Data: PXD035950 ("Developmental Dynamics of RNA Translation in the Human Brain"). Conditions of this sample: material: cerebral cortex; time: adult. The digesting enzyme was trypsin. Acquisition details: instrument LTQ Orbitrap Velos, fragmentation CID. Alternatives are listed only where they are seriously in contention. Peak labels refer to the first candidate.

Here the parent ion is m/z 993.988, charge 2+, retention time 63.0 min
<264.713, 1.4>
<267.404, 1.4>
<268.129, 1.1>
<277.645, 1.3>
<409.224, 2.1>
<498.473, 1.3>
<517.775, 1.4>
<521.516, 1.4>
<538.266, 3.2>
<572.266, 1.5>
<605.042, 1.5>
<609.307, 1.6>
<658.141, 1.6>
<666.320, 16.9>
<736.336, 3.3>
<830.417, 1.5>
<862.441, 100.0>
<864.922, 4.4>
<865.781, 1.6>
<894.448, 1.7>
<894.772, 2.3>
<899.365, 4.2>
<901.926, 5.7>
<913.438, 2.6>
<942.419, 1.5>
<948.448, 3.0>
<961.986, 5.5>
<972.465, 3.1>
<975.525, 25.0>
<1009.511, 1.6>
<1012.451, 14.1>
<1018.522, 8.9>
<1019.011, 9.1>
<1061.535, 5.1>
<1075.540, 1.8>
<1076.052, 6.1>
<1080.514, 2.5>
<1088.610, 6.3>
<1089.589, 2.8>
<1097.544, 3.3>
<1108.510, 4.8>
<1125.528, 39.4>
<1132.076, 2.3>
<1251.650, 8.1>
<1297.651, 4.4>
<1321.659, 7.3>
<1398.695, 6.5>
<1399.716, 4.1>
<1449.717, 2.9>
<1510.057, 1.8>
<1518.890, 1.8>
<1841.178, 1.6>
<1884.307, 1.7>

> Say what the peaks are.
409.22 [y3] | 538.27 [y4] | 609.31 [y5] | 666.32 [y6] | 862.44 [y8] | 975.53 [y9] | 1088.61 [y10] | 1251.65 [y11] | 1398.70 [y12] | 901.93 [y15++] | 736.34 [b6] | 899.37 [b7] | 1012.45 [b8] | 1125.53 [b9] | 1321.66 [b11] | 1449.72 [b13] | 948.45 [b8-CH4SO] | 1061.54 [b9-CH4SO] | 1108.51 [b9-NH3] | 1097.54 [a9] | 961.99 [precursor-CH4SO++]

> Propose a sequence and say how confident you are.
LAM(+15.99)QEFM(+31.99)ILPVGAESFR
Estimated probability: 0.90
Other possibilities: -

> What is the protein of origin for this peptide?
Gamma-enolase (ENO2, P09104), residues 163 to 179.

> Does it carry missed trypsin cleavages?
No missed sites.